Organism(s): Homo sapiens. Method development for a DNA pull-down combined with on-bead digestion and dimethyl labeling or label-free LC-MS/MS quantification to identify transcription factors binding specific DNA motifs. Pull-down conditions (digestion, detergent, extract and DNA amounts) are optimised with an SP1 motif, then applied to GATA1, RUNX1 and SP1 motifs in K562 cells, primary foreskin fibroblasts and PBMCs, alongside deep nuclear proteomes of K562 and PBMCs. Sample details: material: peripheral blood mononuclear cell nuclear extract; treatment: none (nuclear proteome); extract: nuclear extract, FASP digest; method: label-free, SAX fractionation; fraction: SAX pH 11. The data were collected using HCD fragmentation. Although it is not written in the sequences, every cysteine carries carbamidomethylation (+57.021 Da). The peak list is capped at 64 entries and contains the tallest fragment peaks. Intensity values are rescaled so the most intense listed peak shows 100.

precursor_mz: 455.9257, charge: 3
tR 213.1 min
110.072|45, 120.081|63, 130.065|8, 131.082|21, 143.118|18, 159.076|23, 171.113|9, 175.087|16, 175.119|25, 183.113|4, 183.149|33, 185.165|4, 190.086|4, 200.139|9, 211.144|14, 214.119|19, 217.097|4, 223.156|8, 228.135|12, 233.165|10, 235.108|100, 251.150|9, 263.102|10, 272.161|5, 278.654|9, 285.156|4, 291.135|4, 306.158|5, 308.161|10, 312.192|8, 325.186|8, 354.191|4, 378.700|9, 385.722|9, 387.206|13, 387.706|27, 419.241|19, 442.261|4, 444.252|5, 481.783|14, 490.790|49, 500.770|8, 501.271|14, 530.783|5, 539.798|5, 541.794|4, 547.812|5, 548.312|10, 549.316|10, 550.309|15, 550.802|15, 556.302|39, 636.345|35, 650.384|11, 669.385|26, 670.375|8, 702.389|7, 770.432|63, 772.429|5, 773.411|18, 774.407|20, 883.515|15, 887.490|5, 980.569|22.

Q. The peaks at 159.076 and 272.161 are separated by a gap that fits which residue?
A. Between the peaks lies a gap of 113.085, matching leucine or isoleucine (L/I), for which the residue mass is 113.084.

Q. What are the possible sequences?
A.
* TGINPLTLHIMR 99%

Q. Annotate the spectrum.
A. {"110.072": "imm. H", "131.082": "a_2", "159.076": "b_2", "175.119": "y_1", "272.161": "b_3", "278.654": "y_4²⁺", "285.156": "int(GIN)", "306.158": "y_2", "312.192": "int(PLT)", "325.186": "int(INP)", "385.722": "y_6²⁺", "419.241": "y_3", "442.261": "y_7²⁺", "481.783": "y_8-H2O²⁺", "490.790": "y_8²⁺", "547.812": "y_9²⁺", "556.302": "y_4", "669.385": "y_5", "770.432": "y_6", "883.515": "y_7", "980.569": "y_8"}

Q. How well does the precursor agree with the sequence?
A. Since the calculated m/z is 455.9272, the error works out to -3.3 ppm.

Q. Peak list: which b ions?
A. b2 and b3.

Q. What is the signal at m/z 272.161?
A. The identity of the m/z 272.161 peak is b_3: the first 3 residues (TGI), charge 1+.